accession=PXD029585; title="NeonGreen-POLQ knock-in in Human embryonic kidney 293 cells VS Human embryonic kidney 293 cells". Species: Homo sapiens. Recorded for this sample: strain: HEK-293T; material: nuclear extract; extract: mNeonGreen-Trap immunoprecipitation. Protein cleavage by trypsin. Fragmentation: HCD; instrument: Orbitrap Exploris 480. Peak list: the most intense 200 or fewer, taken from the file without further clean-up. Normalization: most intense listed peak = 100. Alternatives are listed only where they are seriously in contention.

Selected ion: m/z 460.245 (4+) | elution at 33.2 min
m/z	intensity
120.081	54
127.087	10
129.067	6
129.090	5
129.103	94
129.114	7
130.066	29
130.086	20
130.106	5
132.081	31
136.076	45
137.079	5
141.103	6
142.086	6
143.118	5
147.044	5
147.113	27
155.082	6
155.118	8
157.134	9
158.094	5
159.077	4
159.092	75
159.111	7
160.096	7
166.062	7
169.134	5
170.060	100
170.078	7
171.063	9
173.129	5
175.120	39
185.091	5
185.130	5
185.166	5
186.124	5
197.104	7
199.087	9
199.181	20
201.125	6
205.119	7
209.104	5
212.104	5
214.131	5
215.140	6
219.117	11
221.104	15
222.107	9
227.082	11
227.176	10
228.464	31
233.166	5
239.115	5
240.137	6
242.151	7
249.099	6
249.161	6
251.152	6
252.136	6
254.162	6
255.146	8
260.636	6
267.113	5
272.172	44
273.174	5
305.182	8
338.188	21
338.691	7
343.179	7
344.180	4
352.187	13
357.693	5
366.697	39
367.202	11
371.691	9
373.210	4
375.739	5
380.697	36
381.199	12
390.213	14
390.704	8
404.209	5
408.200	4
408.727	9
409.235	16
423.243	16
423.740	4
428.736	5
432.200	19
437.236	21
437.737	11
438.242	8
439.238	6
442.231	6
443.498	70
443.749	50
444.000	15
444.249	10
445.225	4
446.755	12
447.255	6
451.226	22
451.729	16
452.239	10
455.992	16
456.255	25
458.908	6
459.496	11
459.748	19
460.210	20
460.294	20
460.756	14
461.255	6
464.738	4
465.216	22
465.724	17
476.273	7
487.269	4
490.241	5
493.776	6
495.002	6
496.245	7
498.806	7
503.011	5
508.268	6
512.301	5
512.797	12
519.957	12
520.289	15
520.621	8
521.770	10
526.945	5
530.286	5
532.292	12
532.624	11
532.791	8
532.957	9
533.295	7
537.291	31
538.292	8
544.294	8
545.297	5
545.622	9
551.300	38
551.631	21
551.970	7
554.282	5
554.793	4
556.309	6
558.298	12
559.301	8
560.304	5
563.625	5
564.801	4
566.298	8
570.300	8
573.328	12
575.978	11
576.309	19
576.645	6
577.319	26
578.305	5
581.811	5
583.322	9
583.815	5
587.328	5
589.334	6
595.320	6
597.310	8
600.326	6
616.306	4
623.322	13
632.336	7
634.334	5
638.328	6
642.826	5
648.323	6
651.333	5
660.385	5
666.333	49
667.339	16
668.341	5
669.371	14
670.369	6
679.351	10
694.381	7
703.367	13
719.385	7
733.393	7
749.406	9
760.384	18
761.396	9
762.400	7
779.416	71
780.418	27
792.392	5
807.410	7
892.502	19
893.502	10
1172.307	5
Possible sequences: {"WGPARPGSHLLEQHPR": 0.99}
Mods: none
Molecular formula: C82H124N28O21
Theoretical neutral mass: 1836.9496 Da
Share of listed intensity explained: 25%
Taxon: Homo sapiens
Observed mass: 1836.951 Da
Peak identities: 129.114 -> R immonium, 158.094 -> y1-NH3, 159.092 -> W immonium, 160.096 -> W immonium isotope, 175.120 -> y1, 205.119 -> y3++, 254.162 -> y2-H2O, 255.146 -> y2-NH3, 260.636 -> y4-NH3++, 272.172 -> y2, 273.174 -> y2 isotope, 390.213 -> y6++, 409.235 -> y3, 446.755 -> y7++, 447.255 -> y7++ isotope, 455.992 -> parent-NH3++++, 521.770 -> b10-NH3++, 532.292 -> y14+++, 532.624 -> y14+++ isotope, 532.957 -> y14+++ 2nd isotope, 533.295 -> y14+++ 3rd isotope, 537.291 -> y4, 538.292 -> y4 isotope, 551.300 -> y15+++, 551.631 -> y15+++ isotope, 551.970 -> y15+++ 2nd isotope, 578.305 -> b11-NH3++, 642.826 -> b12-NH3++, 648.323 -> b6-NH3, 666.333 -> y5, 667.339 -> y5 isotope, 668.341 -> y5 2nd isotope, 749.406 -> y13++, 779.416 -> y6, 780.418 -> y6 isotope, 892.502 -> y7, 893.502 -> y7 isotope